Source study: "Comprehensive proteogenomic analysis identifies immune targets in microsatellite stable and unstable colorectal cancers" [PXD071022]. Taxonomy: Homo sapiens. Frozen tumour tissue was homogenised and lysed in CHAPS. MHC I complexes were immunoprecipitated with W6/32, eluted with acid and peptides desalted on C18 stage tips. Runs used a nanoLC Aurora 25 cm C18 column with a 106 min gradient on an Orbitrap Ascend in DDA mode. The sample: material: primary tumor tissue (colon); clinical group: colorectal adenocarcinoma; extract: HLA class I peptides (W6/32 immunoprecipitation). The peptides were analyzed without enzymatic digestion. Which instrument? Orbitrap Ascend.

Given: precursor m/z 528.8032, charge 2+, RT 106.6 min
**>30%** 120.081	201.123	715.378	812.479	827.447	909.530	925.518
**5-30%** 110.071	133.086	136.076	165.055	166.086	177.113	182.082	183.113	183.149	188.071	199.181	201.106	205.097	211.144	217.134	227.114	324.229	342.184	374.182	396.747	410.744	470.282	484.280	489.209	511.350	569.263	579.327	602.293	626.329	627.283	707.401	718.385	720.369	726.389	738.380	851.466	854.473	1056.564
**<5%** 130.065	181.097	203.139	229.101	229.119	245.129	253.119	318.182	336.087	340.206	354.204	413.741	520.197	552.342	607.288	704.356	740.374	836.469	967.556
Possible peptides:
1. FPGLRPWLA (confidence 90%)
Mods: none
Error: +0.2 ppm
Matched intensity: 26%
Backbone bonds with an ion: 4 of 8
From protein: 2-acylglycerol O-acyltransferase 3 (MOGAT3, Q86VF5)
Location: 138-146
Organism: Homo sapiens
Peak labels:
m/z 203.139: y2
m/z 812.479: y7
m/z 909.530: y8
m/z 245.129: b2
m/z 854.473: b7
m/z 967.556: b8
m/z 484.280: b8++
m/z 217.134: a2
m/z 707.401: int. PGLRPW
m/z 120.081: imm F
Probably co-isolated: MPILIDFHA [z=2] - y2 227.114, b2 229.101, b3 342.184, y3 374.182, y4 489.209, y5 602.293, y6 715.378, y8 925.518